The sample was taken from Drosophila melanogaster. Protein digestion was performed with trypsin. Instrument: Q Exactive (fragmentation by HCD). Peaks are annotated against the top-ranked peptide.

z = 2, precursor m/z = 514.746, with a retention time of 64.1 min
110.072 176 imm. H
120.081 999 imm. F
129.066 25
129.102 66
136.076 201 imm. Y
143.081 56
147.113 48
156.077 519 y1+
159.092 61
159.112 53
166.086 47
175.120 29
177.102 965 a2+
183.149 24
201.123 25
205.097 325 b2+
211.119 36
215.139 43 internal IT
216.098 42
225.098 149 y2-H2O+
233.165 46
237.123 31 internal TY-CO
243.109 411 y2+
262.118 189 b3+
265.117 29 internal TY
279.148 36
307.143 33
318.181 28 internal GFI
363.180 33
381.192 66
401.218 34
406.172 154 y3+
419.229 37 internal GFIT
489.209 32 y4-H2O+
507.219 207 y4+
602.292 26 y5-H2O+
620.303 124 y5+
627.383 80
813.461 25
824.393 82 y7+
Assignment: GFGFITYSH - confident, 99%
Modifications: none
Formula: C50H65N11O13
Calculated mass: 1027.4763 Da
Matched intensity: 85%
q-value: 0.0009
Measured neutral mass: 1027.477 Da
Termini: one end was not made by the enzyme
Residues whose order the peaks leave open: G1-F2